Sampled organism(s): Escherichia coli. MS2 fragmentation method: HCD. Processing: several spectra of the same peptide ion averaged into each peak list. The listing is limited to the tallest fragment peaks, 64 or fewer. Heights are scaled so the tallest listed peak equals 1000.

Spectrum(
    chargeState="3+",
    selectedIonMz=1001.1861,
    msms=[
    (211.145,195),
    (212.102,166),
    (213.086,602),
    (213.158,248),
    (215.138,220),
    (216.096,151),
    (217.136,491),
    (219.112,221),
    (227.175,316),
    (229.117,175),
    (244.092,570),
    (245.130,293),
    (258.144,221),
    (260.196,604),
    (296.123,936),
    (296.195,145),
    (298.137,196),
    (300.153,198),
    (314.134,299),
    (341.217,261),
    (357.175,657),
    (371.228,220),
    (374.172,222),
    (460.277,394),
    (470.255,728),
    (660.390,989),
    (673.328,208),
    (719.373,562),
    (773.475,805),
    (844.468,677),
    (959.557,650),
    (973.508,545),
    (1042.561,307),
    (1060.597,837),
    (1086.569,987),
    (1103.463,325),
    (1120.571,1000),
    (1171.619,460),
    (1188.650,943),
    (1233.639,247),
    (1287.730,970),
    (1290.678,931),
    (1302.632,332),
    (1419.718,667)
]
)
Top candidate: LMEEGIDSLSLNPDTVVQTWLSLAELK, probability 0.90
Formula: C133H217N31O45S; Calculated mass: 3000.5366 Da; Bonds covered: 12 of 26; Protein match: Phosphoenolpyruvate synthase (ppsA, P23538); Residues: 765-791; Protein's organism: Escherichia coli
Fragment ions: 660.390 y6, 1287.730 y11, 1188.650 y10, 296.123 internal PDT-H2O, 1060.597 y9, 773.475 y7, 959.557 y8, 260.196 y2, 213.086 internal PD, 217.136 a2, 1171.619 y10-NH3, 460.277 y4, 1302.632 b12, 314.134 internal PDT, 245.130 b2, 374.172 b3, 371.228 y3-H2O, 673.328 b6, 300.153 internal EGI, 229.117 internal ID, 212.102 internal NP